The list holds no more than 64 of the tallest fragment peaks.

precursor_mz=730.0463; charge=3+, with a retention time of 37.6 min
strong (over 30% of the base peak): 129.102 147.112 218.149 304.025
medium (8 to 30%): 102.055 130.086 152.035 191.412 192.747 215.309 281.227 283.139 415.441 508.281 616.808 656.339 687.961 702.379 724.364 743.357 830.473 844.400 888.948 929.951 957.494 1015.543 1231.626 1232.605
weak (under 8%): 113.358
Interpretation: KGNIENSTLSEGQKQNEIAK 0.90
Mods: none
Elemental formula: C90H154N28O35
Calculated monoisotopic mass: 2187.1131 Da
Precursor error: +1.8 ppm
Backbone bonds with an ion: 9 of 19
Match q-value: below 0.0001
Observed mass: 2187.117 Da
Order not fixed by the main ion series: K1-N6, S10-E11, G12-Q13, Q15-I18
What each peak is:
102.06	imm E
129.10	y(1)-H2O
130.09	y(1)-NH3
147.11	y(1)
218.15	y(2)
283.14	b(3)-NH3
508.28	y(9)²⁺
656.34	b(6)
702.38	y(6)
724.36	precursor-NH3³⁺
743.36	b(7)
830.47	y(7)
844.40	b(8)
957.49	b(9)
1015.54	y(9)
1231.63	y(11)

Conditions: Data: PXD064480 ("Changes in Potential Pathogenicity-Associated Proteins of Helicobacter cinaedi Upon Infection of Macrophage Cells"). The analysed material came from Helicobacter cinaedi CCUG 18818 = ATCC BAA-847. Recorded for this sample: strain: ATCC BAA-847. Digestion enzyme: trypsin. What were the spectra measured on? Q Exactive HF.